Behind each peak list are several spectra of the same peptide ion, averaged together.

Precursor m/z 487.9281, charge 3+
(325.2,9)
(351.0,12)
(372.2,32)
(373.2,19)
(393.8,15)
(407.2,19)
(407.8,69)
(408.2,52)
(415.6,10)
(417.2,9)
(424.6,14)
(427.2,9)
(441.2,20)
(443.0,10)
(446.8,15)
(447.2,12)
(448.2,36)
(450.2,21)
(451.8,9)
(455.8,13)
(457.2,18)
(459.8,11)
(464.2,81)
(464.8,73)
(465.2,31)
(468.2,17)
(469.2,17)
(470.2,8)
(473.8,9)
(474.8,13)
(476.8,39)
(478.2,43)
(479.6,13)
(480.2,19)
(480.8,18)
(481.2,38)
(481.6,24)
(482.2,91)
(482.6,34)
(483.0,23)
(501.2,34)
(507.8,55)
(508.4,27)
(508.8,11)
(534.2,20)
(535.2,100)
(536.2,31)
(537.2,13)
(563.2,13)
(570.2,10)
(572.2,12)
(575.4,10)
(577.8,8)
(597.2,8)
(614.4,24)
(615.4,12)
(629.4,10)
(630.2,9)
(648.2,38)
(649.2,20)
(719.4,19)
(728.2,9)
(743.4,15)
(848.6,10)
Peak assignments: b6++ at 372.2; b7++ at 407.8; y8++ at 424.6; y4+ at 448.2; b8++ at 464.2; y9++ at 481.2; precursor-H2O+++ at 482.2; b4+ at 501.2; b9++ at 507.8; y5+ at 535.2; y5+ isotope at 536.2; b10++ at 572.2; b5+ at 614.4; b5+ isotope at 615.4; y6+ at 648.2; y6+ isotope at 649.2; y7+ at 719.4; b6+ at 743.4
Top hit: HHLLIEALSEDGK
Estimated confidence: 99%
Mods: none | Matched intensity: 47% | Order not fixed by the main ion series: H1-L4, D11-K13

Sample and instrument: Origin (species): Danio rerio. Ions fragmented via CID. Low-resolution MS/MS; allow 0.5 m/z on fragment masses.